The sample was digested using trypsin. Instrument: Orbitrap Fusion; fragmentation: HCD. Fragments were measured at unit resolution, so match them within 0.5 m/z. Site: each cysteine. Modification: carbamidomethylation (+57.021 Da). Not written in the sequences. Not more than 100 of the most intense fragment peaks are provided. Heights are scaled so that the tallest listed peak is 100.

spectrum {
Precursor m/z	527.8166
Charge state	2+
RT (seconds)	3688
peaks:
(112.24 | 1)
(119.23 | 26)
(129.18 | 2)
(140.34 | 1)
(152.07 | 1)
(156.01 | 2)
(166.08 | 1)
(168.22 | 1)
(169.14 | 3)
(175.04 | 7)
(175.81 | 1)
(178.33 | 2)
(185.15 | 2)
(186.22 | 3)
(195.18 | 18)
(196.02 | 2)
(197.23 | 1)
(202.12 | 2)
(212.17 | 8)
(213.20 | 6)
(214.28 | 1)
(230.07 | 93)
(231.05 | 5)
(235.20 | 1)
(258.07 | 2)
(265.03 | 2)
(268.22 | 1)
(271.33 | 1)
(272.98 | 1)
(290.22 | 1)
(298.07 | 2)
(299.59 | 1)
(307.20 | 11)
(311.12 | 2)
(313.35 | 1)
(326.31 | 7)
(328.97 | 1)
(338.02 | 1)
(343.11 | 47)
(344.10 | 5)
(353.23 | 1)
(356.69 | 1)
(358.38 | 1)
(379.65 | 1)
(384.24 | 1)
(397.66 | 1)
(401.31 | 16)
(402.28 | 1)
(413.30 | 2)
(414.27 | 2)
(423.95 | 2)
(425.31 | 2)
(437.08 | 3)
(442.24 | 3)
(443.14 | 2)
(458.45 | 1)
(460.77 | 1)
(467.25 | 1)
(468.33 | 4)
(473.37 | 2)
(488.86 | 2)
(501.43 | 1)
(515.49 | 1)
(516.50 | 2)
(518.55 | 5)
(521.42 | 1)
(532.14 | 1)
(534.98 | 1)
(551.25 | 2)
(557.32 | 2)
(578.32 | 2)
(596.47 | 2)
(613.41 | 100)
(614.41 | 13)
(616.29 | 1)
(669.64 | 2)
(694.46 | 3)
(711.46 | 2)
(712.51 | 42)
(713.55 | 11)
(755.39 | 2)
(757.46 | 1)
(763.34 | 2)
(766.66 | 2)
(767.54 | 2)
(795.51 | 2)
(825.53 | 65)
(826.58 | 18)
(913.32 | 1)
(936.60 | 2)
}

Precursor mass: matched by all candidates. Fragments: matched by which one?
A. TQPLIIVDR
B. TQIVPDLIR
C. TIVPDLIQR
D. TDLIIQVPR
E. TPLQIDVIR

TQIVPDLIR, labeled B.

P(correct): 99%
Explained peaks:
| m/z | ion |
|---|---|
| 175.04 | y1 |
| 212.17 | b2-18 |
| 230.07 | b2 |
| 307.20 | y5^2 |
| 326.31 | b3-17 |
| 343.11 | b3 |
| 401.31 | y3 |
| 402.28 | y3 isotope |
| 442.24 | b4 |
| 468.33 | y8-18^2 |
| 613.41 | y5 |
| 614.41 | y5 isotope |
| 694.46 | y6-18 |
| 712.51 | y6 |
| 713.55 | y6 isotope |
| 825.53 | y7 |
| 826.58 | y7 isotope |